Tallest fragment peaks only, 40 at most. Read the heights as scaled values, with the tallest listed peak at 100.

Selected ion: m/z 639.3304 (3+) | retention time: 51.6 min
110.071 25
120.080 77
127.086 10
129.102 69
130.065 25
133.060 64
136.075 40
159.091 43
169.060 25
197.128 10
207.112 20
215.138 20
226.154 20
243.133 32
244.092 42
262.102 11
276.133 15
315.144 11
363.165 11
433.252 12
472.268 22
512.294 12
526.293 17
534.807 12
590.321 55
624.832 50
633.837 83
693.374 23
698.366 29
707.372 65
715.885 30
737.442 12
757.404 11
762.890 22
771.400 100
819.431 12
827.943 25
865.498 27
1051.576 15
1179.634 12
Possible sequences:
1. PKGNRIAQWQSFQLEGG - confident
Elemental formula: C85H130N26O25
Intensity explained: 73%
Cleavages seen: 10 of 16
Measured neutral mass: 1914.969 Da
Peak labels:
  771.40 b13++
  633.84 b11++
  120.08 imm(F)
  707.37 b12++
  133.06 y2
  590.32 b10++
  624.83 b11-H2O++
  159.09 imm(W)
  244.09 y3-H2O
  243.13 int(LE)
  698.37 b12-H2O++
  865.50 b8
  827.94 b14++
  762.89 b13-NH3++
  215.14 int(LE-CO)
  226.15 b2
  526.29 b9++
  1051.58 b9
  276.13 int(FQ)
  433.25 b8++
  737.44 b7
  1179.63 b10
  819.43 b14-NH3++
  262.10 y3
  315.14 int(QW)
  363.17 int(QSF)

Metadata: The sample derives from Homo sapiens. Recorded for this sample: material: tumor tissue; clinical group: clear cell renal cell carcinoma; extract: HLA class II peptides (Tü39 and L243 immunoprecipitation). The peptides were not produced by a protease digestion step. The mass spectrometer used was LTQ Orbitrap, with HCD as the fragmentation method.